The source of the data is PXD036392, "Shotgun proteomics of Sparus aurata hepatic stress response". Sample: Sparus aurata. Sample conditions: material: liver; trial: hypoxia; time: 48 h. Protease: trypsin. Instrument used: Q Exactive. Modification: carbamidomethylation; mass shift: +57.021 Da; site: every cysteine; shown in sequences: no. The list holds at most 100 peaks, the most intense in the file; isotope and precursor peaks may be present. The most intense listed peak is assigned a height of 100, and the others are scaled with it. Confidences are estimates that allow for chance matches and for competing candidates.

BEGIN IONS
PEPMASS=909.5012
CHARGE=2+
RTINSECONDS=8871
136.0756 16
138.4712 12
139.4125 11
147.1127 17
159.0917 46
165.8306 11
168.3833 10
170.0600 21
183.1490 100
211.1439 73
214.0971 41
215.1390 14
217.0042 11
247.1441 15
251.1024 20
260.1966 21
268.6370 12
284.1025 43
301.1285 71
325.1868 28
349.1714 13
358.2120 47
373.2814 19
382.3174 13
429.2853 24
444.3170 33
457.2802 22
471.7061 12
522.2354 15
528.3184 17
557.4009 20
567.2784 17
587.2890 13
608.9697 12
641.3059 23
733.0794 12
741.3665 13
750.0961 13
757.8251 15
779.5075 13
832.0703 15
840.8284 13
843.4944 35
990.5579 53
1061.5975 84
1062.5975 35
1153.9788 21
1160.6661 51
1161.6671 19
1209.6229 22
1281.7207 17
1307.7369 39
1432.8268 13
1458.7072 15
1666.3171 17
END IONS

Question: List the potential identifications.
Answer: WNPIFVAFGNDIALIK - near certain, 99%

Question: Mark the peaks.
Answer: y1 at 147.11, Imm-W at 159.09, int. PI-CO at 183.15, int. PI at 211.14, int. FV at 247.14, y2 at 260.20, b2-NH3 at 284.10, b2 at 301.13, int. NPI at 325.19, int. PIF at 358.21, y3 at 373.28, y4 at 444.32, int. PIFV at 457.28, int. PIFVA at 528.32, y5 at 557.40, b5-NH3 at 641.31, y8 at 843.49, y9 at 990.56, y10 at 1061.60, y10 isotope at 1062.60, y11 at 1160.67, y11 isotope at 1161.67, y12 at 1307.74

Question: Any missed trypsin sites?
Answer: No missed cleavages.

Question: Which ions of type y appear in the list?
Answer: y1, y2, y3, y4, y5, y8, y9, y10, y11 and y12.

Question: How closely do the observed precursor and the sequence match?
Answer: Calc. m/z 909.5011, error +0.1 ppm.

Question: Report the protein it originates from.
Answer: Elastase 3 like (ela3l, A0A671XXK1), residues 111 to 126.